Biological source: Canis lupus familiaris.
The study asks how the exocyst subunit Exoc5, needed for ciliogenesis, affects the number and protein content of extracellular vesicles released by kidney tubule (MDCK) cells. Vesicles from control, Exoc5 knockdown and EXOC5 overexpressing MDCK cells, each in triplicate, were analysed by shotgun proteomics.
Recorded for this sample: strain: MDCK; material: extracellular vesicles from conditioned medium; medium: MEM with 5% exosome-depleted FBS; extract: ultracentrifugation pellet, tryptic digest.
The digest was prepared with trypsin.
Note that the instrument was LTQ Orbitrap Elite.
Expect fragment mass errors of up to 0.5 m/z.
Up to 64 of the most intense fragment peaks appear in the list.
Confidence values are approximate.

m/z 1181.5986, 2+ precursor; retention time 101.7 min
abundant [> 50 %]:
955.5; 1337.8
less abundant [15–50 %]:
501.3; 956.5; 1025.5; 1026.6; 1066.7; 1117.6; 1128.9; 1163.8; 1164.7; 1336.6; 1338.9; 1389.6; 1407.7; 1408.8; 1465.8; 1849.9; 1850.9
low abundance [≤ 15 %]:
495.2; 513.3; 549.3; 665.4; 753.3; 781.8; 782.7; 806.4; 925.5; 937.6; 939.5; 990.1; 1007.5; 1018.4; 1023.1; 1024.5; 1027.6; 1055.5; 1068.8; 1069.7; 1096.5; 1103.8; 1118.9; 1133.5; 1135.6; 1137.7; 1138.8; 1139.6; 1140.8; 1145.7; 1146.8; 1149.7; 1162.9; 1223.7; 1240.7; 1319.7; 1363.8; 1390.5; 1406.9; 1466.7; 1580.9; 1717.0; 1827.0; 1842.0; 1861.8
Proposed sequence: GLAAAEPTAN(+0.98)GAPTLAPLEDPGATR
Certainty: 95%
Also possible: nothing close
Modified residues: deamidation on N10
Formula: C101H164N28O37
Calculated mass: 2361.1812 Da
Precursor error: +0.6 ppm
Bond coverage: 10 of 24
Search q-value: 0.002
Source protein: Amino acid transporter (SLC1A5, K7ZSN9)
Protein positions: 12-36
Organism: Canis lupus
Neutral mass: 2361.183 Da
Order taken from the database: G1-L2, P7-A9, G11-A12, T14-L15, P17-D20, P21-R25
Fragment assignments:
y5: 501.3
y9: 955.5
y10: 1026.6
y12: 1240.7
y13: 1337.8
y15: 1465.8
y16: 1580.9
y19: 1849.9
y19(2+): 925.5
y20(2+): 990.1
y23(2+): 1096.5
b6: 513.3
b12: 1025.5
b15: 1336.6
b16: 1407.7
b20: 1861.8
b6-18: 495.2
b12-18: 1007.5
b16-18: 1389.6
y9 isotope: 956.5
y10 isotope: 1027.6
y13 isotope: 1338.9
b16-18 isotope: 1390.5
y15 isotope: 1466.7
y19 isotope: 1850.9